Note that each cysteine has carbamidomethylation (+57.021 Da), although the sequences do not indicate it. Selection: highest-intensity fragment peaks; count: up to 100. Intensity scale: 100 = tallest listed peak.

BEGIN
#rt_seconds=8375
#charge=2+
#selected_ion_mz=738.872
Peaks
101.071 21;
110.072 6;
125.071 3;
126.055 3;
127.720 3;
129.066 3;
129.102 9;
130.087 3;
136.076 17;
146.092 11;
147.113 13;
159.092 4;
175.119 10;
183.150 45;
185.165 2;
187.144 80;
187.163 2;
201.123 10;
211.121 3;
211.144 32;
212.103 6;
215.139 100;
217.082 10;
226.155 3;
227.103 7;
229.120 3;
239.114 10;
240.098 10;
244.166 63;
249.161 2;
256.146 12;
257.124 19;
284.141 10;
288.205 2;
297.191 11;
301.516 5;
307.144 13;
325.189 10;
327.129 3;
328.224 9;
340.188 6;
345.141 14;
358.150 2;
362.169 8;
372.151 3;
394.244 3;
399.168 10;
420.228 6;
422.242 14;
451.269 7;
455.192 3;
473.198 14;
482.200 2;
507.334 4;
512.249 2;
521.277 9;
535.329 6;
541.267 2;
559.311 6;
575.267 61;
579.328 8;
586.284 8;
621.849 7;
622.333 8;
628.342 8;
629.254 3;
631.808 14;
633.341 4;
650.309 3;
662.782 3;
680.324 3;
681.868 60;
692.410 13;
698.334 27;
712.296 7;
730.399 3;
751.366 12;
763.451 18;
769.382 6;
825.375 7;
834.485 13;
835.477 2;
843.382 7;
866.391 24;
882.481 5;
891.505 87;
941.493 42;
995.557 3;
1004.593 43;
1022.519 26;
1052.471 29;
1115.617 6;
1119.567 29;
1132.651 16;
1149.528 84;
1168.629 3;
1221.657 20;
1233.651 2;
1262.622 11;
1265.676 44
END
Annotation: 147.113 y(1) | 307.144 y(2) | 420.228 y(3) | 521.277 y(4) | 751.366 y(6) | 866.391 y(7) | 1052.471 y(8) | 1149.528 y(9) | 575.267 y(9)++ | 1262.622 y(10) | 631.808 y(10)++ | 215.139 b(2) | 328.224 b(3) | 129.102 y(1)-H2O | 130.087 y(1)-NH3 | 187.144 a(2) | 399.168 int. PWD | 512.249 int. LPWD | 629.254 int. PWDTE | 159.092 imm. W
Proposed sequence: TILPWDTETICK (0.99)
PTMs: only the fixed ones; Elemental formula: C66H105N15O21S; Calculated mass: 1475.7330 Da; Intensity explained: 33%; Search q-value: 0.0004; Neutral mass: 1475.729 Da
Another precursor seems to contribute: TDQQLGAALQYLR [z=2] - 175.119 y(1) | 217.082 b(2) | 288.205 y(2) | 345.141 b(3) | 451.269 y(3) | 473.198 b(4) | 579.328 y(4) | 586.284 b(5) | 692.410 y(5) | 763.451 y(6) | 834.485 y(7) | 891.505 y(8) | 1004.593 y(9) | 1132.651 y(10)

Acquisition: Recorded for this sample: organism: Gallus gallus; fraction: high-pH fraction 7. The proteins had been digested by trypsin. Instrument used: Q Exactive. Fragmentation used: HCD.